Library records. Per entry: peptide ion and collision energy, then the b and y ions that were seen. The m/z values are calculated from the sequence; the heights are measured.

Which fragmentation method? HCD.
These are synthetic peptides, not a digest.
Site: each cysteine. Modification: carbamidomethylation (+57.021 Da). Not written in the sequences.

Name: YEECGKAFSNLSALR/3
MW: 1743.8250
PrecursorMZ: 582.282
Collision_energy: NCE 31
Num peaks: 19
175.119 18 y1
288.203 6 y2
293.113 63 b2
359.240 24 y3
380.719 4 y7(2+)
422.156 5 b3
446.272 100 y4
553.819 5 y10(2+)
559.356 27 y5
582.330 81 y11(2+)
662.346 46 y12(2+)
673.399 23 y6
726.867 70 y13(2+)
760.431 45 y7
791.388 47 y14(2+)
838.340 5 b7
907.500 41 y8
978.537 53 y9
1163.653 6 y11

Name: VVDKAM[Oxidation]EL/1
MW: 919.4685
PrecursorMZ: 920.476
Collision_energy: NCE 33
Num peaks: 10
199.144 18 b2
314.171 19 b3
408.180 12 y3
442.266 27 b4
513.303 100 b5
607.312 23 y5
660.339 34 b6
722.339 32 y6
789.381 27 b7
821.407 7 y7

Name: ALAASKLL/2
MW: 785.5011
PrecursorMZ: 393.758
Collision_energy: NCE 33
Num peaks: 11
132.102 5 y1
185.128 100 b2
245.186 8 y2
256.166 17 b3
266.179 2 y5(2+)
373.281 25 y3
414.235 1 b5
460.313 26 y4
531.350 23 y5
602.387 42 y6
655.414 2 b7

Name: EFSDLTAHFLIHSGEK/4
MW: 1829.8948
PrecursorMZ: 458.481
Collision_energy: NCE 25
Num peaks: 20
147.113 5 y1
277.118 2 b2
279.138 7 y5(2+)
356.526 10 y9(3+)
380.205 8 y10(3+)
413.888 40 y11(3+)
420.209 11 y4
451.582 43 y12(3+)
465.756 7 y8(2+)
489.925 35 y13(3+)
518.935 100 y14(3+)
534.285 19 y9(2+)
557.268 8 y5
569.804 24 y10(2+)
620.328 55 y11(2+)
670.352 6 y6
676.870 44 y12(2+)
734.383 13 y13(2+)
783.436 2 y7
930.504 3 y8